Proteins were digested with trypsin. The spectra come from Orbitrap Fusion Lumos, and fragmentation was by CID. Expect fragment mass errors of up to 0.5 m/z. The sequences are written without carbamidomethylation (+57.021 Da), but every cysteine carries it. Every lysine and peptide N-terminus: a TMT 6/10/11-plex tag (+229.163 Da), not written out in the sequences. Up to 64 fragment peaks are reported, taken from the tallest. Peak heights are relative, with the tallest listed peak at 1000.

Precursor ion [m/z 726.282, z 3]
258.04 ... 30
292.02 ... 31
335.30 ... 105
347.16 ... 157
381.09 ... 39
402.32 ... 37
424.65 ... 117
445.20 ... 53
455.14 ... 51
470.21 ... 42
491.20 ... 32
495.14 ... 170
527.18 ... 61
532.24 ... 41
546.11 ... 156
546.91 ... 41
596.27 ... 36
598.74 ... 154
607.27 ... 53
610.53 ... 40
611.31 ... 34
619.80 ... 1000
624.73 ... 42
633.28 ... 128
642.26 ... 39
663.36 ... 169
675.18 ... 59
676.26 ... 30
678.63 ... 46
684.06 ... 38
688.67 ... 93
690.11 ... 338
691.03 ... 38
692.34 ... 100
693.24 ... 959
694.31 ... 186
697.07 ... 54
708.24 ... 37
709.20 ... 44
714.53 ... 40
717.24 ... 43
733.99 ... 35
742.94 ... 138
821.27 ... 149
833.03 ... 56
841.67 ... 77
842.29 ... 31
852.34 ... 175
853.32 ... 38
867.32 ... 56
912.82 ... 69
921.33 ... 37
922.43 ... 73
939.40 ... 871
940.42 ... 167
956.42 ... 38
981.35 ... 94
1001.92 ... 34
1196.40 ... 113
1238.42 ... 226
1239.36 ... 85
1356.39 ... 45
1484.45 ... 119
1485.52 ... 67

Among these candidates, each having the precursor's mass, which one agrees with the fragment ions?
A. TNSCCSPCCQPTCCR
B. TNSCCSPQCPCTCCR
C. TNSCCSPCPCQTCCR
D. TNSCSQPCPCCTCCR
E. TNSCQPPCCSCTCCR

A: TNSCCSPCCQPTCCR. b and y ions matched: 20 for A, 14 for B, 16 for C, 8 for D and 8 for E.

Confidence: 0.99
Ion assignments:
mz,ion
619.80,y9^2+
693.24,y5
939.40,b6
1238.42,y9
694.31,y5 M+1
852.34,b5
495.14,y3
663.36,y10^2+
940.42,b6 M+1
347.16,y5^2+ or b4^2+
598.74,b8^2+
821.27,y6
742.94,b10^2+
1484.45,b10
1196.40,b8
335.30,y2
692.34,b4
981.35,y7
1239.36,y9 M+1
912.82,b13-18^2+
445.20,b2
678.63,b9^2+
1356.39,b9
532.24,b3
853.32,b5 M+1
921.33,b6-18
596.27,y4
1001.92,b14^2+
491.20,y7^2+